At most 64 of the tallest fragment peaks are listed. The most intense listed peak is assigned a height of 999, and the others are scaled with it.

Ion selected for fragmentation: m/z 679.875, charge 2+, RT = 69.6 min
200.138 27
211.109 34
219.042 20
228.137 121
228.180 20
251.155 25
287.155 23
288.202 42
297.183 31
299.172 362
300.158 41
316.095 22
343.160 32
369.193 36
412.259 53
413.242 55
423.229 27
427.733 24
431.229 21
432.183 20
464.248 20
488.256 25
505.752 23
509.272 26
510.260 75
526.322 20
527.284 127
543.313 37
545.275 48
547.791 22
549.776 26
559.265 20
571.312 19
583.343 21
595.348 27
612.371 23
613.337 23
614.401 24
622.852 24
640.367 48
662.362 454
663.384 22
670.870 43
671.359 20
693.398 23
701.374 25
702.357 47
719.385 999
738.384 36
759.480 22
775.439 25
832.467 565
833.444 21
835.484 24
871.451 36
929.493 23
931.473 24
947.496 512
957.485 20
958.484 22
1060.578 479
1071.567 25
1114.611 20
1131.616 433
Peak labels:
- 288.202: y2 +IR
- 662.362: y5 +PYN
- 719.385: y6 +G
- 832.467: y7 +L
- 947.496: y8 +D
- 1060.578: y9 +L
- 1131.616: y10 +A
- 622.852: y11^2+ +L
- 228.137: b2 +NL
- 299.172: b3 +A
- 412.259: b4 +L
- 527.284: b5 +D
- 640.367: b6 +L
- 702.357: y6-NH3
- 929.493: y8-H2O
- 211.109: b2-NH3
- 509.272: b5-H2O
- 510.260: b5-NH3
- 200.138: a2
- 612.371: a6
- 670.870: prec-H2O^2+
- 671.359: prec-NH3^2+
- 300.158: internal ALD
- 413.242: internal LALD
- 431.229: internal LGPY
Best match: NLALDLGPYNIR - secure, 99%
Modified residues: none; Elemental formula: C61H99N17O18; Explained intensity: 83%; Cleavages seen: 8 of 11

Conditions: Organism of origin: Adineta vaga. The peptides result from digestion with trypsin. Acquisition instrument: timsTOF Pro.